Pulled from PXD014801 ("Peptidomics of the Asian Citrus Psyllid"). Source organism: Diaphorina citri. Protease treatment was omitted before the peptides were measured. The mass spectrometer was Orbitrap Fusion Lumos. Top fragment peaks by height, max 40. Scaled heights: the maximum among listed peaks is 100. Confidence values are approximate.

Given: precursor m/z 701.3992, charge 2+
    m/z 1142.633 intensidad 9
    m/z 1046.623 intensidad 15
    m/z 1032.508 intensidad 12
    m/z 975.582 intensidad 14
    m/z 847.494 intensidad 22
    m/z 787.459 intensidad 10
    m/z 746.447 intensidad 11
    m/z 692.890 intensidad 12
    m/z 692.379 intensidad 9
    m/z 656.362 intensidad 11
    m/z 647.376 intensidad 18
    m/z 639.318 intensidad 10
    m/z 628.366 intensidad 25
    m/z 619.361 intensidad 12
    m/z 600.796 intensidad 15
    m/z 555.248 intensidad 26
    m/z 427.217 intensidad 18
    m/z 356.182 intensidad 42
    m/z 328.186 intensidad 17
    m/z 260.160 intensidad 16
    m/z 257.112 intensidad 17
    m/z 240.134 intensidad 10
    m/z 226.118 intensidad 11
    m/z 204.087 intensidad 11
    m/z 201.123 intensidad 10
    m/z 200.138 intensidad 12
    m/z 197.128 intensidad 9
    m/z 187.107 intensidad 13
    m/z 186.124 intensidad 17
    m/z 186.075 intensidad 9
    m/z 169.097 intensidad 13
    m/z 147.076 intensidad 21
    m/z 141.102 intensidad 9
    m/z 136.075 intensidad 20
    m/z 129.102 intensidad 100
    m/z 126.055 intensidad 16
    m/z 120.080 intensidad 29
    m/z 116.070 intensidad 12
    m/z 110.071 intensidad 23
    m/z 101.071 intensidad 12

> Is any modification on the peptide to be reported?
Yes, the peptide has acetylation on the N-terminus.

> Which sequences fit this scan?
[+42.0106]-VDVAKTVTTGKLQ (prob. 0.99)

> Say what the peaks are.
356.182 b3; 628.366 b12(2+); 847.494 y8; 147.076 y1; 647.376 y6; 427.217 b4; 328.186 a3; 257.112 b2; 186.124 internal GK; 260.160 y2; 1046.623 y10; 975.582 y9; 200.138 internal AK; 619.361 b12-18(2+); 101.071 imm Q; 692.890 parent-17(2+); 656.362 b6; 746.447 y7; 201.123 internal TV; 1142.633 b11

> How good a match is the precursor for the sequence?
Error in ppm: -2.6 (calculated m/z 701.4010).

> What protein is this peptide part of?
Conserved oligomeric Golgi complex subunit 3 (LOC103517909, A0A1S3DHN3), residues 2 to 14.

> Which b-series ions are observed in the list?
b2, b3, b4, b6, b11 and b12.

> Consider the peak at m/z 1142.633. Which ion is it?
The annotation at m/z 1142.633 is b11, which stands for the first 11 residues (VDVAKTVTTGK), charge 1+.